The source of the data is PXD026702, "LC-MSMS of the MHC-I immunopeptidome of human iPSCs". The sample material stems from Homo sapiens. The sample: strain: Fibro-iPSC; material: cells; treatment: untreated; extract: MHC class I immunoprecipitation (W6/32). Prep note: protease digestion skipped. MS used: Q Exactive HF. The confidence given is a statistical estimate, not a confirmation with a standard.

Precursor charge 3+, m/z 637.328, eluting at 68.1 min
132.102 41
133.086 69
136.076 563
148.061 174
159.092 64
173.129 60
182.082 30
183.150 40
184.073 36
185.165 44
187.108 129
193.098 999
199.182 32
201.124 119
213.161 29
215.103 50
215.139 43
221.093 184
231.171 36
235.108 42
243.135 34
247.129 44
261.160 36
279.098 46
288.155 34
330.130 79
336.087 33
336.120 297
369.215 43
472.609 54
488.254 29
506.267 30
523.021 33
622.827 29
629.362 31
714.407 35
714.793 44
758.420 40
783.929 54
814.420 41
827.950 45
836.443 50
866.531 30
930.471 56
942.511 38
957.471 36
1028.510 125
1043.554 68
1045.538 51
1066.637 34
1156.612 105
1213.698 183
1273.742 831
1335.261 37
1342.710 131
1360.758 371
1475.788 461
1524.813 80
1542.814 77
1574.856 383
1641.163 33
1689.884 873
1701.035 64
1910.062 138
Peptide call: GYDVDFPRNLAKSVTVE
Estimated probability: 90%
Matched intensity: 63%
Bonds covered: 7 of 16
Observed mass: 1908.962 Da
Marked peaks: 193.10 is a2 | 1689.88 is y15 | 136.08 is immonium Y | 1475.79 is y13 | 1574.86 is y14 | 1360.76 is y12 | 336.12 is b3 | 221.09 is b2 | 1213.70 is y11 | 148.06 is y1 | 187.11 is internal-SV | 201.12 is internal-VT | 330.13 is internal-DVD | 173.13 is internal-VT-CO | 215.10 is internal-DV | 836.44 is y15-H2O++ | 279.10 is internal-YD | 247.13 is y2 | 288.16 is internal-SVT